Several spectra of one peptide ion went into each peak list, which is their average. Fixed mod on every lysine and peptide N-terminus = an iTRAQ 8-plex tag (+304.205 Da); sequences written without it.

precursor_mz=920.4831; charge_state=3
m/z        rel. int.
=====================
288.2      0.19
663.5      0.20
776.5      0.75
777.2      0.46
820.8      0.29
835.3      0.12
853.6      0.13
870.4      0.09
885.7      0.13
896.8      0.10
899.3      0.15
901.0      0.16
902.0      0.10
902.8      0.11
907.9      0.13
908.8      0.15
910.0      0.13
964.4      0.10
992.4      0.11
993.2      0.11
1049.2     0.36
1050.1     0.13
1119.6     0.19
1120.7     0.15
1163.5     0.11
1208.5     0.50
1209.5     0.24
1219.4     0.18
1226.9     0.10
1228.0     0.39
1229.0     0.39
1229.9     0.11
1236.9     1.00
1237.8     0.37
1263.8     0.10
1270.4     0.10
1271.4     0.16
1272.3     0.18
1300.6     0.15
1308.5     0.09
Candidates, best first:
1. EGNTEEEDKPVFLPYDLR (0.90)
PTMs: only the fixed ones | Matched intensity: 53% | Stretches of unproven order: G2-E6, E7-D8, P10-F12, P14-D16, L17-R18
Peak identities:
ion	m/z
y2	288.2
y5	663.5
y6	776.5
b9++	820.8
b6	964.4
b12++	992.4
b13++	1049.2
y9	1119.6
y9 isotope	1120.7
y17++	1163.5
b8	1208.5
b8 isotope	1209.5
b16-H2O++	1228.0
b16++	1236.9

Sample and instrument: This sample is of Arabidopsis thaliana origin. Acquired with CID fragmentation. Fragment m/z values are accurate only to about 0.5.